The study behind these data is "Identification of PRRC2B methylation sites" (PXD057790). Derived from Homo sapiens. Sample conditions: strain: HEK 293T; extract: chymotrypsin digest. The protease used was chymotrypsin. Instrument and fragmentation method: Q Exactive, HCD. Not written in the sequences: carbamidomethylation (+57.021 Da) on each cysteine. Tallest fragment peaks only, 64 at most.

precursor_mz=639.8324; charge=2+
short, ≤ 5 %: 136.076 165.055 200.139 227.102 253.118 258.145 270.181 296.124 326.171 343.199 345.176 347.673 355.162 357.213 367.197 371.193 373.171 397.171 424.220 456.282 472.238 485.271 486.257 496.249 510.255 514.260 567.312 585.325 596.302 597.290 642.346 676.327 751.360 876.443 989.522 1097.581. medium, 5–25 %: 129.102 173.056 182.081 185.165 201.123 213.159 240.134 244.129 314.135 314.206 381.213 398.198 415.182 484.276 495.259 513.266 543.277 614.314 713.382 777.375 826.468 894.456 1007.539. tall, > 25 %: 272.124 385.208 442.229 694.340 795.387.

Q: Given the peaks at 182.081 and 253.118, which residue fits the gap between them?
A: gap=71.037; residue=alanine (A); residue mass=71.037

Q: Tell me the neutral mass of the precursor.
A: 1277.650 Da. Working: subtract the proton mass 1.00728 from the m/z, then multiply by 2.

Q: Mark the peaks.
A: 272.124 [b(3)], 694.340 [y(6)], 795.387 [y(7)], 385.208 [b(4)], 442.229 [int PSEK], 894.456 [y(8)], 244.129 [a(3)], 1007.539 [y(9)], 513.266 [int PSEKA], 381.213 [y(3)], 213.159 [int VI], 185.165 [int VI-CO], 173.056 [b(2)], 182.081 [y(1)], 314.135 [int PSE], 398.198 [y(7)(2+)], 240.134 [int EK-H2O], 777.375 [y(7)-H2O], 484.276 [b(5)], 415.182 [int TPSE], 314.206 [int IVT], 201.123 [int VT], 597.290 [y(5)], 296.124 [int PSE-H2O], 270.181 [int GVI], 876.443 [y(8)-H2O], 136.076 [imm Y], 347.673 [y(6)(2+)], 510.255 [y(4)], 357.213 [a(4)], 345.176 [int SEK], 456.282 [a(5)], 676.327 [y(6)-H2O], 200.139 [int KA], 258.145 [int EK], 585.325 [b(6)], 1097.581 [b(11)], 253.118 [y(2)], 567.312 [b(6)-H2O], 367.197 [b(4)-H2O], 989.522 [y(9)-H2O]

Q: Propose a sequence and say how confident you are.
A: DGVIVTPSEKAY
Confidence in the match: 0.99

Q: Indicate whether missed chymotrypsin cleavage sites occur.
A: No missed sites.

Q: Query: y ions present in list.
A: y1, y2, y3, y4, y5, y6, y7, y8 and y9.

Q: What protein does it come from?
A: Interleukin enhancer-binding factor 2 (ILF2, Q12905), residues 347 to 358.